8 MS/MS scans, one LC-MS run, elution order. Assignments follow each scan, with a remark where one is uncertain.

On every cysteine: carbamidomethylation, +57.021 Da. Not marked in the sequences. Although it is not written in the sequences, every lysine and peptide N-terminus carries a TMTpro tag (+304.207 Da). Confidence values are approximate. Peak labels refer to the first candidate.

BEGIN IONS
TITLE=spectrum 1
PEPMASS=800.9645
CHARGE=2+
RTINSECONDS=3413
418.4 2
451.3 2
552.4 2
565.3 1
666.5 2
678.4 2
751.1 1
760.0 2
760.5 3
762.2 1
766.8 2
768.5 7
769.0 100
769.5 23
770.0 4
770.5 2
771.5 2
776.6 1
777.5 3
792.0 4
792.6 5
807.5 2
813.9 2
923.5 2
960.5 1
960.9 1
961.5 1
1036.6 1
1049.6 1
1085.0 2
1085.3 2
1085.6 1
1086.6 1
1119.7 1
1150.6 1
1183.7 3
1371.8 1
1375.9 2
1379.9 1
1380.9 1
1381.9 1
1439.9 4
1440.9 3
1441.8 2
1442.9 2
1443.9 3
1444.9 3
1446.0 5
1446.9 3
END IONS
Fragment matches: 418.4 b1, 451.3 y1, 552.4 y2, 666.5 y3, 777.5 y4-NH3, 792.0 parent-H2O++, 807.5 b4, 923.5 y5, 1049.6 b6, 1150.6 b7, 1183.7 y7
Proposed sequence: LM(ox)IEQNTK
Match confidence: 0.90
Chemical formula: C57[13C]14H123N13[15N]4O21S
Calculated monoisotopic mass: 1599.9151 Da
Bond coverage: 6 of 7
Stretches of unproven order: M2-I3

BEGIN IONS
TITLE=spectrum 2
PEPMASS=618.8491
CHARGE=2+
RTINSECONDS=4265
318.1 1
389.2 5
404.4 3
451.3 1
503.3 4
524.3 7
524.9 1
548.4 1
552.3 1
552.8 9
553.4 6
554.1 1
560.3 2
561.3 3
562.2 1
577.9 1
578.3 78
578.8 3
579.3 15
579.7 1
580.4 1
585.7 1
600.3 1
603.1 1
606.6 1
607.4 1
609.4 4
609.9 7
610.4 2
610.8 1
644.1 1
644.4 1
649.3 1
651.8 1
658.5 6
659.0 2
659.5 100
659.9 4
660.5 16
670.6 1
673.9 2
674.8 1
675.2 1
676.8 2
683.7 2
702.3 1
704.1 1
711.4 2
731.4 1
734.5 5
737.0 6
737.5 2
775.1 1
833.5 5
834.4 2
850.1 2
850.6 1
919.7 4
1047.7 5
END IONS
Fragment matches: 404.4 b1, 503.3 b2, 561.3 y5-NH3, 562.2 y5-NH3 13C, 578.3 y5, 609.9 parent-H2O++, 659.5 b4, 734.5 y7, 833.5 y8, 834.4 y8 13C, 919.7 b6, 1047.7 b7
Proposed sequence: VVGVPYQGN
Match confidence: 0.99
Chemical formula: C50[13C]7H90N12[15N]2O16
Calculated monoisotopic mass: 1235.6835 Da
Bond coverage: 5 of 8
Stretches of unproven order: G3-V4, P5-Y6, G8-N9

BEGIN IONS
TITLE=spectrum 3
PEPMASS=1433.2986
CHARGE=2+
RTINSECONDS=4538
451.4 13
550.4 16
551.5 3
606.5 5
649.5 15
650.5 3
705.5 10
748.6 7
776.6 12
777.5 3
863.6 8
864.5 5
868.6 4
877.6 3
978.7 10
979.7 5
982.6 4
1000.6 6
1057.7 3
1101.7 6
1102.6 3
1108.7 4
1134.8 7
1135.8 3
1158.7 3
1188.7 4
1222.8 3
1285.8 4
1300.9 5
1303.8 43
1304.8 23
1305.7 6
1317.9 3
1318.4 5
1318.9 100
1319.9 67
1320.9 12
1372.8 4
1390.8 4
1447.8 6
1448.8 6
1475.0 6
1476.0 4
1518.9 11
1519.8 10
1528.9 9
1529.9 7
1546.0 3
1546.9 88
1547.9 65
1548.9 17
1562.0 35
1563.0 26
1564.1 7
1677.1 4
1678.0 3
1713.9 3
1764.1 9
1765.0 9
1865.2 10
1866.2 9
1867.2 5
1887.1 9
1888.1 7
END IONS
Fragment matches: 451.4 y1, 550.4 y2, 551.5 y2 13C, 606.5 b3, 649.5 y3, 650.5 y3 13C, 705.5 b4, 776.6 b5, 777.5 b5 13C, 863.6 b6, 864.5 b6 13C, 877.6 y5, 978.7 y6, 979.7 y6 13C, 982.6 b7-H2O, 1000.6 b7, 1101.7 b8, 1102.6 b8 13C, 1108.7 b20++, 1134.8 y8, 1135.8 y8 13C, 1188.7 b9, 1285.8 b10-H2O, 1300.9 y10-H2O, 1303.8 b10, 1304.8 b10 13C, 1318.9 y10, 1319.9 y10 13C, 1372.8 b11-H2O, 1390.8 b11, 1447.8 b12, 1448.8 b12 13C, 1475.0 y12, 1476.0 y12 13C, 1518.9 a13, 1528.9 b13-H2O, 1546.9 b13, 1547.9 b13 13C, 1562.0 y13, 1563.0 y13 13C, 1677.1 y14, 1678.0 y14 13C, 1713.9 b15-NH3, 1764.1 y15, 1765.0 y15 13C, 1865.2 y16, 1866.2 y16 13C, 1887.1 b17, 1888.1 b17 13C
Proposed sequence: VTTVASHTSDSGVPSGVTEVVVK via the M+1 peak
Match confidence: 0.99
Chemical formula: C112[13C]14H212N28[15N]4O42
Calculated monoisotopic mass: 2863.5788 Da
Bond coverage: 17 of 22
Stretches of unproven order: V1-T3, P14-S15, G16-V17, E19-V20

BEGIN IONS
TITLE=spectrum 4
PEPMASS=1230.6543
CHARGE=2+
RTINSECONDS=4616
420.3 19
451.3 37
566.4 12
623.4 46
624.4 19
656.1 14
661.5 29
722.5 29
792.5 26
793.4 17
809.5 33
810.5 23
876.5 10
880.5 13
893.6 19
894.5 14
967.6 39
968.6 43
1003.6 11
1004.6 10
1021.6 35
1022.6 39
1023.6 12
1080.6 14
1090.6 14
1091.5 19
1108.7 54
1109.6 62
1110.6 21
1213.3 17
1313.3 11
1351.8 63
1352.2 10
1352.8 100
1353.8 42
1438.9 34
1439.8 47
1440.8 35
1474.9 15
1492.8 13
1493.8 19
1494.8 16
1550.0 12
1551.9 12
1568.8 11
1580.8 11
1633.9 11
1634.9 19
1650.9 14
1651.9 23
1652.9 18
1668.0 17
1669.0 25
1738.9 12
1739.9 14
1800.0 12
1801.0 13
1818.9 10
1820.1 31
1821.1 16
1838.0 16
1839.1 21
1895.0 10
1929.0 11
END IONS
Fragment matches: 420.3 b1, 451.3 y1, 566.4 y2, 623.4 y3, 624.4 y3 13C, 661.5 b3, 722.5 y4, 792.5 b4, 793.4 b4 13C, 809.5 y5, 876.5 b5-NH3, 880.5 y6, 893.6 b5, 894.5 b5 13C, 967.6 y7, 1003.6 b6-H2O, 1021.6 b6, 1080.6 y8, 1090.6 b7-H2O, 1091.5 b7-NH3, 1108.7 b7, 1351.8 y11, 1438.9 y12, 1474.9 b11-H2O, 1492.8 b11, 1633.9 b13-NH3, 1650.9 b13 or y14-NH3, 1668.0 y14, 1818.9 b15-H2O
Proposed sequence: DIQMTQSPSSLSASVGDK via the M+1 peak
Match confidence: 0.65
Other possibilities: DIQMTQ(deam)SPSSLSASVGDK, 0.30

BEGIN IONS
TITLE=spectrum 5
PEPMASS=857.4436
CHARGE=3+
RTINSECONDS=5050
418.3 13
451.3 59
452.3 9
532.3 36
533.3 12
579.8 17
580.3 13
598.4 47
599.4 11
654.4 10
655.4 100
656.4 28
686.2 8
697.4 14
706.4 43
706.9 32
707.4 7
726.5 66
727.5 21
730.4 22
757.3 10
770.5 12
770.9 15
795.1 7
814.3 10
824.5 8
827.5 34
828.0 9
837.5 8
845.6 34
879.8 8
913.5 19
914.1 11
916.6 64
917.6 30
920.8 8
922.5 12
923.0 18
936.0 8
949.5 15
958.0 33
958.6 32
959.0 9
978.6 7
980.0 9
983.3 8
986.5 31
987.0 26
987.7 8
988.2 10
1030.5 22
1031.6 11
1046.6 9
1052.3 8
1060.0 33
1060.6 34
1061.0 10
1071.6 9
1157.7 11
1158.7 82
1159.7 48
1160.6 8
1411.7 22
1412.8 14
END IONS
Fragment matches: 418.3 b1, 451.3 y1, 452.3 y1 13C, 532.3 b2, 533.3 b2 13C, 598.4 y2, 599.4 y2 13C, 655.4 y3, 656.4 y3 13C, 686.2 b9++, 697.4 y10-H2O++, 706.4 y10++, 726.5 y4, 727.5 y4 13C, 730.4 b4, 770.5 y11++, 827.5 y12++, 837.5 y5-H2O, 913.5 b13-H2O++, 916.6 b5, 917.6 b5 13C, 920.8 y13++, 922.5 b13++, 958.0 b14++, 986.5 b15++, 1030.5 b6, 1031.6 b6 13C, 1060.0 b16++, 1071.6 y7, 1158.7 b7, 1159.7 b7 13C, 1411.7 y10, 1412.8 y10 13C
Proposed sequence: LNPTWNQPDQDTEAGFK via the M+1 peak
Match confidence: 0.95
Chemical formula: C102[13C]14H175N25[15N]4O36
Calculated monoisotopic mass: 2568.3106 Da
Bond coverage: 12 of 16
Stretches of unproven order: P3-T4, P8-D9, D11-E13

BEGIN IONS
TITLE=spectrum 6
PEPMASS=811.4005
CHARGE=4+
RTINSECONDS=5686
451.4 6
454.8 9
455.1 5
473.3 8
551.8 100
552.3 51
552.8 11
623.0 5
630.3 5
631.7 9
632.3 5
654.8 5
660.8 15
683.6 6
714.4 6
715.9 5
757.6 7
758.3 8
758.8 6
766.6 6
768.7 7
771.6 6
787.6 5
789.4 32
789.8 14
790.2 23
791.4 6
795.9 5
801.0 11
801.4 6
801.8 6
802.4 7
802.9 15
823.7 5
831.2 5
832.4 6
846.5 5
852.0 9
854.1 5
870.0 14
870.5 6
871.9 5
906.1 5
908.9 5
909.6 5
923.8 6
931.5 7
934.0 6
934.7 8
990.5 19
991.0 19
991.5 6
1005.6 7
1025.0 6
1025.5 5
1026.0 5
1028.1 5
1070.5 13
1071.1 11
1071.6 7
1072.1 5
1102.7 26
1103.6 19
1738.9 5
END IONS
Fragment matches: 454.8 y8++, 473.3 y4, 551.8 y10++, 714.4 y6, 832.4 b4, 870.0 b12++, 931.5 b5, 934.0 b13++, 990.5 b14++, 1005.6 y9, 1025.5 y18++, 1070.5 b15++, 1102.7 y10, 1103.6 y10 13C, 1738.9 b12
Proposed sequence: WDPEVTCSM(ox)AQIQLCPPPPQIPNSR via the M+1 peak
Match confidence: 0.90
Chemical formula: C134[13C]7H222N36[15N]2O43S3
Calculated monoisotopic mass: 3240.5691 Da
Bond coverage: 11 of 24
Stretches of unproven order: W1-E4, T6-C7, S8-I12, Q20-I21, P22-R25

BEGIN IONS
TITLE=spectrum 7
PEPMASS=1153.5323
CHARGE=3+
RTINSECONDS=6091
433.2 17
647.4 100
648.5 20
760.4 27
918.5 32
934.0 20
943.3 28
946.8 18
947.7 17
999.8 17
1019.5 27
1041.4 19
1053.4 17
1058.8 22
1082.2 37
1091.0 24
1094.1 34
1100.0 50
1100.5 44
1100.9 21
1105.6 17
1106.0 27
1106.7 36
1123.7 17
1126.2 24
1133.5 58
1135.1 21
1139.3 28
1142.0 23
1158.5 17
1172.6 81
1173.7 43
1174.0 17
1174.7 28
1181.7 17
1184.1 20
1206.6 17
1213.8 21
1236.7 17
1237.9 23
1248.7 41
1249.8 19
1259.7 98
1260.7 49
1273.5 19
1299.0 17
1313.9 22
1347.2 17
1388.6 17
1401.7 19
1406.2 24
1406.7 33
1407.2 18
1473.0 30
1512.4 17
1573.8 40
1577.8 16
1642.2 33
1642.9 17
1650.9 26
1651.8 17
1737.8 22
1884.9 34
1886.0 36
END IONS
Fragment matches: 433.2 b1, 647.4 y5, 648.5 y5 13C, 760.4 y6, 918.5 b5, 934.0 b13-H2O++, 943.3 b13++, 1019.5 b6, 1091.0 b16-H2O++, 1100.0 b16++, 1105.6 y18++, 1172.6 y9, 1173.7 y9 13C, 1248.7 b8, 1249.8 b8 13C, 1259.7 y10, 1260.7 y10 13C, 1406.2 b21++, 1573.8 y13, 1642.2 b25++, 1650.9 b11, 1651.8 b11 13C, 1737.8 b12, 1884.9 b13, 1886.0 b13 13C
Proposed sequence: QSPDWTTQNCQSFGQESPEWITQGWR via the M+1 peak
Match confidence: 0.95
Chemical formula: C145[13C]7H218N40[15N]2O49S
Calculated monoisotopic mass: 3456.5754 Da
Bond coverage: 12 of 25
Stretches of unproven order: S2-W5, T7-Q8, N9-Q11, G14-E16, P18-W20, T22-W25

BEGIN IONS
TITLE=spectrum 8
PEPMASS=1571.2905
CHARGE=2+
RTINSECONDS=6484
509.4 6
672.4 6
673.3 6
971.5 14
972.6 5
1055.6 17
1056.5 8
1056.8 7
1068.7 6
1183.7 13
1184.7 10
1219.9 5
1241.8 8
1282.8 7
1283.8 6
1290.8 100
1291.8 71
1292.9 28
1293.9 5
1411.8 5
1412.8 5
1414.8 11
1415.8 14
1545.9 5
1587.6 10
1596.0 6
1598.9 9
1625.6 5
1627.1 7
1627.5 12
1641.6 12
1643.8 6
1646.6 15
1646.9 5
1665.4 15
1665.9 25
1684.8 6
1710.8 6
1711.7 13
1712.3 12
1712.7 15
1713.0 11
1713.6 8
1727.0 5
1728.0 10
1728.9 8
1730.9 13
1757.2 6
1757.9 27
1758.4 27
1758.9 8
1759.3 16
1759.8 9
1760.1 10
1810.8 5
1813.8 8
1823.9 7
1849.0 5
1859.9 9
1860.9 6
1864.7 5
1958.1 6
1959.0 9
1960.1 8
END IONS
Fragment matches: 509.4 b2, 672.4 b3, 971.5 b6, 972.6 b6 13C, 1055.6 y6, 1056.5 y6 13C, 1183.7 b8, 1184.7 y7, 1241.8 y8, 1282.8 b9, 1283.8 b9 13C, 1411.8 b10, 1412.8 b10 13C, 1415.8 y10, 1727.0 b12, 1730.9 y12, 1859.9 y13, 1860.9 y13 13C, 1958.1 b15, 1959.0 y14, 1960.1 y14 13C
Proposed sequence: GFYPSDIVVEWESSGQ(deam)PENTYK
Match confidence: 0.60
Other possibilities: GFYPSDIVVEWESSGQPEN(deam)TYK, 0.25

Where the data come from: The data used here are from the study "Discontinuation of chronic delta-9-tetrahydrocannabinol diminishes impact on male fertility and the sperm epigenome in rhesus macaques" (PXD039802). The analysed material came from Macaca mulatta. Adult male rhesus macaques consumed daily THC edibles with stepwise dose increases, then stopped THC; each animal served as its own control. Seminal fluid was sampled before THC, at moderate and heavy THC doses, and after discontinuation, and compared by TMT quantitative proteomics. Experimental condition: run type: fraction series; material: seminal fluid; mixed conditions: pre-THC, moderate THC, heavy THC and post-discontinuation samples plus pooled reference. Protein cleavage by trypsin. Instrument used: Orbitrap Fusion. MS2 resolution: low (0.5 m/z tolerance).